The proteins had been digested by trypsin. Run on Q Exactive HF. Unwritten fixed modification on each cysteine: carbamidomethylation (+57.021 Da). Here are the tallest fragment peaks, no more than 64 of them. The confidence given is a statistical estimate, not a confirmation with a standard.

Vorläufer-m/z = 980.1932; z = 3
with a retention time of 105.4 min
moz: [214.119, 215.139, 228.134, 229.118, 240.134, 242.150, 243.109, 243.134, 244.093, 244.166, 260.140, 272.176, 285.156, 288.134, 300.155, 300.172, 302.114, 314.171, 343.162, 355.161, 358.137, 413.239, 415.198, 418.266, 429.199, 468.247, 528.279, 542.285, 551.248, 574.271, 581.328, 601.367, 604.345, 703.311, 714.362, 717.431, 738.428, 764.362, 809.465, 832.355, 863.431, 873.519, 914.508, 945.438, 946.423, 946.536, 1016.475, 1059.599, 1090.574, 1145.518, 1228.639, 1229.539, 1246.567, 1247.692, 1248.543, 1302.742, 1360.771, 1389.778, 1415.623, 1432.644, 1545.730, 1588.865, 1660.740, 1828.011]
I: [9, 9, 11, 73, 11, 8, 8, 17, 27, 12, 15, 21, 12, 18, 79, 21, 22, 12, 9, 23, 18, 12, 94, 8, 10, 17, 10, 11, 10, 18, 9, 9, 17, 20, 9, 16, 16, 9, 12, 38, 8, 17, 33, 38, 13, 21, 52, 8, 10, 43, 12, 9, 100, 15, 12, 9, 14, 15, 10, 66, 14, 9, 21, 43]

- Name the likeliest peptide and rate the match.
  1. DIALEVDQNIPAADLLSTIHAHGGNILK, 0.99

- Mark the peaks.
  300.16 b3; 229.12 b2; 1828.01 y18; 914.51 y18^2+; 355.16 internal-PAAD; 358.14 internal-DQN; 468.25 internal-PAADL; 738.43 y7; 1247.69 y12; 1360.77 y13; 809.47 y8; 285.16 internal-GNI; 413.24 b4; 244.17 y4^2+; 314.17 internal-ALE; 240.13 internal-PAA; 542.29 b5; 343.16 internal-VDQ; 581.33 internal-PAADLL; 601.37 y6; 1059.60 y10

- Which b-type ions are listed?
  b2, b3, b4 and b5.

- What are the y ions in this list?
  y4, y6, y7, y8, y10, y12, y13 and y18.